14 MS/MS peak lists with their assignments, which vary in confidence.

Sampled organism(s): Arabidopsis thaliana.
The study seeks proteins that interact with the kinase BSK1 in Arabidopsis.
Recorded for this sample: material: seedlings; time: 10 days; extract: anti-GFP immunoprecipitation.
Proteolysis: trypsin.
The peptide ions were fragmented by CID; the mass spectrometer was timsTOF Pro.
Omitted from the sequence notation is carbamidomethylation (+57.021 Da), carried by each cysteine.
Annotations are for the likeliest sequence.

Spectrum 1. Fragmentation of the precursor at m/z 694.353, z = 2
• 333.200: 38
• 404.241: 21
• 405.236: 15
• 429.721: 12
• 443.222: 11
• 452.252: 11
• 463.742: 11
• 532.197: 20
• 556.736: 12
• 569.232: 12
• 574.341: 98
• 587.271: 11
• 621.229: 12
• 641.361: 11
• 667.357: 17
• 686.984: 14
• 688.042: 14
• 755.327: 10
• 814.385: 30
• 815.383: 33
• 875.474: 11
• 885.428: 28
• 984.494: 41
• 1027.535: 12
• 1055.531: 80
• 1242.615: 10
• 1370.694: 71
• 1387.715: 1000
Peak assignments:
b5-NH3: 569.232
y5: 574.341
b7: 814.385
b9: 984.494
b10: 1055.531
y11-NH3: 1242.615
Suggested sequence: QARDDIDAVAWK [90%]

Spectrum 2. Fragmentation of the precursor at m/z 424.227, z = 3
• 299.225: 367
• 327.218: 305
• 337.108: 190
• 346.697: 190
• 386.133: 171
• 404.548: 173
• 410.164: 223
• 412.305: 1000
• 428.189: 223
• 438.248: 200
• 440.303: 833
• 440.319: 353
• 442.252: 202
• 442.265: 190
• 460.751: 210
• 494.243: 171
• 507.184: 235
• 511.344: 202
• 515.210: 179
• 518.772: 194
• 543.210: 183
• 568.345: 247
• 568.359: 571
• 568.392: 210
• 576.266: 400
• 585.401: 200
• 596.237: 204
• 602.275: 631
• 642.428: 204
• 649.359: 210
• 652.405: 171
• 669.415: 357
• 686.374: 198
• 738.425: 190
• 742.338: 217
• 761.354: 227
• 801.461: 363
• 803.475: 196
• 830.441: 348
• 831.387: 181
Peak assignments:
a3: 299.225
b3: 327.218
a4: 412.305
b4: 440.303
y4: 442.252
b5: 511.344
b6: 568.359
y5: 602.275
b7: 669.415
y7-H2O: 742.338
y8: 831.387
Suggested sequence: GRILAGTCHSAK [90%]

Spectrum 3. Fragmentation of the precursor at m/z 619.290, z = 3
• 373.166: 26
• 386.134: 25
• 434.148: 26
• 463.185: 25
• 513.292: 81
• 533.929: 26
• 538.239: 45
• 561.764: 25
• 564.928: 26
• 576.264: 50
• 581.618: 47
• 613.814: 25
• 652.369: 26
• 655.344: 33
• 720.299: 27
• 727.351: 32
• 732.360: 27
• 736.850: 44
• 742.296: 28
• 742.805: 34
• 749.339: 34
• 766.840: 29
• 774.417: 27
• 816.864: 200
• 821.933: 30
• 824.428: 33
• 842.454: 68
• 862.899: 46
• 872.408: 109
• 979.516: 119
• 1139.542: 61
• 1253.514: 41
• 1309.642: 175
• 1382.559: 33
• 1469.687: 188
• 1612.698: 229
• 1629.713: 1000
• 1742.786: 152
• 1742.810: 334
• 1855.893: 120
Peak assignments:
y4: 513.292
y9-NH3^2: 561.764
y7-H2O: 824.428
y7: 842.454
y14-H2O^2: 862.899
y8: 979.516
y9: 1139.542
y11: 1309.642
y12: 1469.687
y13-NH3: 1612.698
y13: 1629.713
y14: 1742.786
parent: 1855.893
Suggested sequence: IICCGICHTDLHQTK [90%]

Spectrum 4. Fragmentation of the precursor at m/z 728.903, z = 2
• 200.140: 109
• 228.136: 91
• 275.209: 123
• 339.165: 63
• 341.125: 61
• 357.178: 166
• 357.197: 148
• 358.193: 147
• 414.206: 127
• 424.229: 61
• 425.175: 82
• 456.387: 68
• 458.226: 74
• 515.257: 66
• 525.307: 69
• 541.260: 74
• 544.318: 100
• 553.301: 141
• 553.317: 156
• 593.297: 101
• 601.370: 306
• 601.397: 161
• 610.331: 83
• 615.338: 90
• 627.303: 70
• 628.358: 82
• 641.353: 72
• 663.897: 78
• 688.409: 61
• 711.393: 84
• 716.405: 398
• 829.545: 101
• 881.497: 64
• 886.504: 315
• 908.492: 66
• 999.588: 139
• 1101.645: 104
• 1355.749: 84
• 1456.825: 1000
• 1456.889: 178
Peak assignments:
a2: 200.140
b2: 228.136
y2: 275.209
b3-H2O: 339.165
b3: 357.178
b4: 458.226
b5-H2O: 553.301
y6: 601.370
y12^2: 615.338
y9: 886.504
y10: 999.588
Suggested sequence: LNETIGLDPSAAKK [99%]

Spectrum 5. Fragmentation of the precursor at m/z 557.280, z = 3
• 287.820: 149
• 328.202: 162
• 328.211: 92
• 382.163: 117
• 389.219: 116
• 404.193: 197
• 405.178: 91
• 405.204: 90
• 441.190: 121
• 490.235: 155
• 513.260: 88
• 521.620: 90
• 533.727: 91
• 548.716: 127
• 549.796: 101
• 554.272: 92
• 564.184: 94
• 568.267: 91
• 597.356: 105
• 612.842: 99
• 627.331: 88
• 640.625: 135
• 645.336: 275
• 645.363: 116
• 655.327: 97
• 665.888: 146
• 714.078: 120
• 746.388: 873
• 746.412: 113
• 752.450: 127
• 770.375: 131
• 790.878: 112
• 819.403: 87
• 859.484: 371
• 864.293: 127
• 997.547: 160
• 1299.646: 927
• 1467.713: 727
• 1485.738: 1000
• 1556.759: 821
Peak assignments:
y4: 404.193
b9^2: 513.260
y6-H2O: 627.331
y6: 645.336
y7: 746.388
y14-NH3^2: 770.375
y12: 1299.646
y13-H2O: 1467.713
y13: 1485.738
y14: 1556.759
Suggested sequence: IAWSDTHITQIDGGR [90%]

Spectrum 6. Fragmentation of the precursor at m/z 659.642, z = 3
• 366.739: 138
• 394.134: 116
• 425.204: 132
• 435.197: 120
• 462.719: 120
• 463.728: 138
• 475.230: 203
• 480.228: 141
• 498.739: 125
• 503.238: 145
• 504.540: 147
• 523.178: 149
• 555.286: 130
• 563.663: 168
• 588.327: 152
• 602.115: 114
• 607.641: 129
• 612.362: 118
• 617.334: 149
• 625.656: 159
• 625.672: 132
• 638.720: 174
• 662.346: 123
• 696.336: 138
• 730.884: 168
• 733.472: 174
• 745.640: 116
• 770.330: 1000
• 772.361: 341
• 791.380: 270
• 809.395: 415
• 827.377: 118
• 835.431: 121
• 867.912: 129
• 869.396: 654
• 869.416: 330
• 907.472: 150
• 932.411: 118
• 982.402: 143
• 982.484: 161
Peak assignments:
y7^2: 435.197
y6: 770.330
b8-H2O: 791.380
y7: 869.396
y8: 982.484
Suggested sequence: AVLHEDGSWLVDDYETK [60%]

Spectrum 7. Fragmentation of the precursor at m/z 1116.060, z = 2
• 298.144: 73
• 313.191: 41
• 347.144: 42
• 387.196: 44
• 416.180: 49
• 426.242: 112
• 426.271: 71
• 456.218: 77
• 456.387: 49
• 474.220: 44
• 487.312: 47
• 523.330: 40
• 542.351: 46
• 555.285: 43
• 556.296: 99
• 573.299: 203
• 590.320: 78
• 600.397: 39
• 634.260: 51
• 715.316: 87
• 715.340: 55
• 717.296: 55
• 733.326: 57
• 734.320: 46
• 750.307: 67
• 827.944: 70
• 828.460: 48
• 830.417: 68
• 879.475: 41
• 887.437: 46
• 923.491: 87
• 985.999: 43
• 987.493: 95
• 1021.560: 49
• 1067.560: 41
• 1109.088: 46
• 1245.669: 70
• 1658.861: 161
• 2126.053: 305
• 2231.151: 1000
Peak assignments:
internal AVAA: 313.191
b4: 387.196
b5-H2O: 456.218
b5: 474.220
b6-H2O: 555.285
b6: 573.299
y6: 600.397
b7-H2O: 715.316
b7: 733.326
y17^2: 879.475
y19^2: 987.493
y12: 1245.669
y16: 1658.861
y21-H2O: 2126.053
Suggested sequence: SAVESVCPGVVSCADIIAVAAR [60%]

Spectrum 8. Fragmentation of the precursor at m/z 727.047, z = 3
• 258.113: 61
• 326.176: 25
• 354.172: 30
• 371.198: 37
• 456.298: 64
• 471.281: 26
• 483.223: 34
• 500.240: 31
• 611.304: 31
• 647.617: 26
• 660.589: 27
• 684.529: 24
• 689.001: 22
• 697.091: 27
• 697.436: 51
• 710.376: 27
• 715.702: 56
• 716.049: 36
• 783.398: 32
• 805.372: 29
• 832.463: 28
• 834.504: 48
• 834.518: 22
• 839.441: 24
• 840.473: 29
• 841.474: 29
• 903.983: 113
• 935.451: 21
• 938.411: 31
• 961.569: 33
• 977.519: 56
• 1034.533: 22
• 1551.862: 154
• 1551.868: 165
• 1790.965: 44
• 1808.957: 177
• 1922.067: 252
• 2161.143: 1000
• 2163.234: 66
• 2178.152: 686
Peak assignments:
b2: 258.113
b3-NH3: 354.172
b3: 371.198
y4: 456.298
b4: 500.240
y6: 697.436
y7: 834.504
y14^2: 840.473
y13: 1551.862
y15-H2O: 1790.965
y15: 1808.957
y16: 1922.067
Suggested sequence: QEIEQVNDFKNHQLPLAR [90%]

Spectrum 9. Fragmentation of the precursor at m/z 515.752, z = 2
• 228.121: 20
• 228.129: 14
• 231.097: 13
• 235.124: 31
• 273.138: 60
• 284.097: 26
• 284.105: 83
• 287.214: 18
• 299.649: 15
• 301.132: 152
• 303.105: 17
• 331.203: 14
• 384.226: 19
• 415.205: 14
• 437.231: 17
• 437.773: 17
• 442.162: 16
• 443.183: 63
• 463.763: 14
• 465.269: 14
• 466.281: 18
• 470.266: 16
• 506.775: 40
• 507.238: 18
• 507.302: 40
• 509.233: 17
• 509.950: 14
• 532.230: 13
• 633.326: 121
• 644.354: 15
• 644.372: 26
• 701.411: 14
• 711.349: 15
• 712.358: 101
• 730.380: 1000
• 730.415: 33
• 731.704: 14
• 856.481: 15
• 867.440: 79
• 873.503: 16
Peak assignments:
a2: 273.138
b2: 301.132
parent-NH3^2: 507.238
y5: 633.326
y6-H2O: 712.358
y6: 730.380
y7: 867.440
Suggested sequence: YHPSEEIR [90%]

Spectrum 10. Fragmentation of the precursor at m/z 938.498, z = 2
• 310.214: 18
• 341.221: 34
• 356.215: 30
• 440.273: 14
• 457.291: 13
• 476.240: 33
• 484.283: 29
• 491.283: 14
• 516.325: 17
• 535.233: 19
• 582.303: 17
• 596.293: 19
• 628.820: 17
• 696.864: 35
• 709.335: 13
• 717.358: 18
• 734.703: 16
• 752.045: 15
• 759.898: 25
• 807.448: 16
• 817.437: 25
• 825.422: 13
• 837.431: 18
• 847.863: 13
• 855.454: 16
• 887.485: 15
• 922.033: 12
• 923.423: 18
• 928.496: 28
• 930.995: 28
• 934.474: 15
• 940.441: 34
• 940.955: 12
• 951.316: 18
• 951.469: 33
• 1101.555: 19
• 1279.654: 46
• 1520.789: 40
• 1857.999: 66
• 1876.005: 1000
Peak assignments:
b3: 356.215
b4: 484.283
y12^2: 696.864
y6: 709.335
y14^2: 817.437
y7: 837.431
b7: 855.454
y11: 1279.654
y13: 1520.789
parent: 1876.005
Suggested sequence: ELLQLEELAKQEGYGR [90%]

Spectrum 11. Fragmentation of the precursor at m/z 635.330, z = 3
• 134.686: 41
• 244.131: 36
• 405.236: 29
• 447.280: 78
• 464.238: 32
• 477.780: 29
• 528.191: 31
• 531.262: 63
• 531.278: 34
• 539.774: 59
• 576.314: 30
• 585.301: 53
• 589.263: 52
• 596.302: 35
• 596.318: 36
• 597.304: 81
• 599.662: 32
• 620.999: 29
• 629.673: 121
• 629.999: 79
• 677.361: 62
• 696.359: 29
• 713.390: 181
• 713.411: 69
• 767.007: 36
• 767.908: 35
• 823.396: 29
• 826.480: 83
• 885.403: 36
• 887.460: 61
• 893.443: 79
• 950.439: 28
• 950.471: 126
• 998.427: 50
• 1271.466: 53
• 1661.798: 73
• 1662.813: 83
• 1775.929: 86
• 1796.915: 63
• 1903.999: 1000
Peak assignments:
y4: 447.280
b8^2: 477.780
y10-NH3^2: 531.262
y10^2: 539.774
y5: 576.314
y11^2: 596.302
b5-NH3: 597.304
y6: 677.361
b6-NH3: 696.359
b6: 713.390
y15-NH3^2: 823.396
b7: 826.480
y8: 893.443
y9: 950.439
y15: 1662.813
parent: 1903.999
Suggested sequence: KIEENVLQGSETEKSGR [90%]

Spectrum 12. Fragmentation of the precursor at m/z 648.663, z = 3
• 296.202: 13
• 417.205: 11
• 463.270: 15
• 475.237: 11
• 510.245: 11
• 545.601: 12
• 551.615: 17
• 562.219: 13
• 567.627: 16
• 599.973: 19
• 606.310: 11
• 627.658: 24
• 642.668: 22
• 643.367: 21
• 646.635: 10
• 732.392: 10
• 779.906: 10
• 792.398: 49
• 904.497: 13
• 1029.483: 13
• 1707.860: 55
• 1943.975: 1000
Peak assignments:
b7^2: 417.205
y13^2: 732.392
y15: 1707.860
Suggested sequence: HVDEHKSGEHKEGIVDK [60%]

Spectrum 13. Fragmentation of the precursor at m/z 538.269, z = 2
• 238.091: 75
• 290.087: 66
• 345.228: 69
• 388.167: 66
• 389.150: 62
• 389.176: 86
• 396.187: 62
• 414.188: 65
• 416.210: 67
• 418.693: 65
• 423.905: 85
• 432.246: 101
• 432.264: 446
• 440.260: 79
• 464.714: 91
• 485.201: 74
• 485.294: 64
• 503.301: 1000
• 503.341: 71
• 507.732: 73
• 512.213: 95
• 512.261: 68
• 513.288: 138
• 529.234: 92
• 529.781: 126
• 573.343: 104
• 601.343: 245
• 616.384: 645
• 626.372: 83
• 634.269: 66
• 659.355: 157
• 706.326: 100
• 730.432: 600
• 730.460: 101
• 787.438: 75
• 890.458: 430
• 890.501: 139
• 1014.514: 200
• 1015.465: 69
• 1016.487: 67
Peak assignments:
y3: 345.228
internal CNL: 388.167
y4: 432.264
y5-H2O: 485.294
y5: 503.301
y6: 616.384
y7: 730.432
y8: 890.458
Suggested sequence: ANCNLASLGR [99%]

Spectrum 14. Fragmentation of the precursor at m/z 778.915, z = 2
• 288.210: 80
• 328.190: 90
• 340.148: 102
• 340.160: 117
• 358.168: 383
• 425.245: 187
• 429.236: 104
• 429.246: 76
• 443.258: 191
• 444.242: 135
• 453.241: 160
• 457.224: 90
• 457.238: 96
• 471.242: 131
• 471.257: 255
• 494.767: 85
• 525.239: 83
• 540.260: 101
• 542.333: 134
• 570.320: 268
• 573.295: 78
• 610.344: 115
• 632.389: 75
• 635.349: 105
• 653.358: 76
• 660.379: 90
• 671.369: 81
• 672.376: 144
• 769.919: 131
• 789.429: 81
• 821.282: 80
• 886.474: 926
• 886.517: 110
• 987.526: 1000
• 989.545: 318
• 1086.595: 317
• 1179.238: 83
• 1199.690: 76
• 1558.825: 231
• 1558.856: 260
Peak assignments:
y2: 288.210
internal DLV: 328.190
b3-H2O: 340.160
b3: 358.168
a4: 443.258
b4-H2O: 453.241
b4: 471.257
b5: 570.320
b6-H2O: 653.358
y6: 660.379
b6: 671.369
parent-H2O^2: 769.919
y7: 789.429
y8: 886.474
y9: 987.526
y10: 1086.595
y11: 1199.690
Suggested sequence: EIDLVTPEAVSDLR [90%]